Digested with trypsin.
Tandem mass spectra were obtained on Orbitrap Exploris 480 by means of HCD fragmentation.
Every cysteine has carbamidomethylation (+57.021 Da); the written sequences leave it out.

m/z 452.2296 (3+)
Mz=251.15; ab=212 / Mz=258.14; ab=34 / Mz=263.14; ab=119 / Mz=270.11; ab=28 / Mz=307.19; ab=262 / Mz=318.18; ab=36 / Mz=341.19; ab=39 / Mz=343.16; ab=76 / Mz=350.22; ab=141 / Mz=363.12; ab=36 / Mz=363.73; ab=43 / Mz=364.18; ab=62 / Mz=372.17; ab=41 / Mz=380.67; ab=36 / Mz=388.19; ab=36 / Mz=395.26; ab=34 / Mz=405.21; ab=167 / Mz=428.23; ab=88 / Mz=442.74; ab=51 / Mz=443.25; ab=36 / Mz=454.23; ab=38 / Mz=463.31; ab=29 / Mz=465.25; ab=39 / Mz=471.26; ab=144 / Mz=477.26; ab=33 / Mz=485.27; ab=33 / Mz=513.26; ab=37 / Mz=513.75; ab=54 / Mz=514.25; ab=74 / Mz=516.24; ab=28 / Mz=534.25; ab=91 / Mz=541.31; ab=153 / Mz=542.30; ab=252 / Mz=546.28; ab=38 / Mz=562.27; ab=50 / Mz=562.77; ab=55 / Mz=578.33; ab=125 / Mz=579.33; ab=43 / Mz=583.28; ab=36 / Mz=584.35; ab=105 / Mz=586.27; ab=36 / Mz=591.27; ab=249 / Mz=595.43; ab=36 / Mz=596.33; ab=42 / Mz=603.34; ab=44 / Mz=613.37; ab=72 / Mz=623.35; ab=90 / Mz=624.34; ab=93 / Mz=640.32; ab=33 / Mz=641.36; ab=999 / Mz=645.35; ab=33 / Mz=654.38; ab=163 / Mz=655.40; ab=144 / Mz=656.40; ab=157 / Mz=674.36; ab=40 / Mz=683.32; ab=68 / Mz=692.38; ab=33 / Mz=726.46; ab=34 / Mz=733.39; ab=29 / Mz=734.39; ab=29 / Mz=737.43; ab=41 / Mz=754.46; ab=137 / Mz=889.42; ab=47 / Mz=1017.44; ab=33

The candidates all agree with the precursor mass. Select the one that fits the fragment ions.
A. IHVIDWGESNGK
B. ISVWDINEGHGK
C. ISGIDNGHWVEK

A. For the b and y ions, the match counts are 8 for A, 1 for B and 1 for C.

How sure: secure, 99%
Peak labels:
- y(3), 318.18
- y(4), 405.21
- y(5), 534.25
- y(6), 591.27
- b(2), 251.15
- b(3), 350.22
- b(4), 463.31
- b(5), 578.33
- y(4)-NH3, 388.19
- y(5)-H2O, 516.24
- y(7)-NH3²⁺, 380.67
- int(HVID), 465.25